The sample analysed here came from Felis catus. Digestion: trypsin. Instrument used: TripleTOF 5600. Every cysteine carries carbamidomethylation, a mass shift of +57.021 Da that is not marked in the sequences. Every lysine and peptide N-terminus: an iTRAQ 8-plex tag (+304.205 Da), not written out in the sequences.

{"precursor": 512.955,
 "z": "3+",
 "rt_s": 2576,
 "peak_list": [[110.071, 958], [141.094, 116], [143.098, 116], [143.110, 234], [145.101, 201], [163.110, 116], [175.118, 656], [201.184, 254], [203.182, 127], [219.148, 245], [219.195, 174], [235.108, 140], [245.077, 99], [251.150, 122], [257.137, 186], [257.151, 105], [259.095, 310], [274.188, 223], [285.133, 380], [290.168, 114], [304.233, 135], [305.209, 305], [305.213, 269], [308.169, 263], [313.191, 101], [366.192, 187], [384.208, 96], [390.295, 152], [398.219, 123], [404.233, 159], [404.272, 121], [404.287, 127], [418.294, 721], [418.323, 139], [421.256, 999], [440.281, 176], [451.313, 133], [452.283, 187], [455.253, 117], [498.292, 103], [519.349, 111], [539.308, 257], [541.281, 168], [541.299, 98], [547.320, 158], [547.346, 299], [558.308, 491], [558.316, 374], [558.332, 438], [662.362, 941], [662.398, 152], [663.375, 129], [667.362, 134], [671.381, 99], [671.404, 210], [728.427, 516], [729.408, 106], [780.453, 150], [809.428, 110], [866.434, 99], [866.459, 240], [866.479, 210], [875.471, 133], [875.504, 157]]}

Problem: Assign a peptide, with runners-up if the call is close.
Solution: IEDFGLHFVR
Est. probability: 99%

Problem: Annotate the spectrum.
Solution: imm(H) at 110.071; y1 at 175.118; int ED at 245.077; int LH at 251.150; y2 at 274.188; int HF at 285.133; cleaved tag at 305.213; int GLH at 308.169; a1 at 390.295; int LHF at 398.219; y3-NH3 at 404.233; b1 at 418.294; y3 at 421.256; a2 at 519.349; y4-NH3 at 541.281; b2 at 547.346; y4 at 558.316; b3 at 662.362; y5 at 671.404; y6 at 728.427; b4 at 809.428; b5 at 866.459; y7 at 875.504

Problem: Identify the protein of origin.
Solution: Inositol polyphosphate-related phosphatase domain-containing protein (INPP5K, A0ABI8AMD1), residues 168 to 177.

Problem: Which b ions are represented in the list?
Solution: b1, b2, b3, b4 and b5.

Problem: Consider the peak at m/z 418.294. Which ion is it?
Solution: The signal at m/z 418.294 corresponds to b1, namely the first residue (I), charge 1+.

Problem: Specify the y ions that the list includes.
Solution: y1, y2, y3, y4, y5, y6 and y7.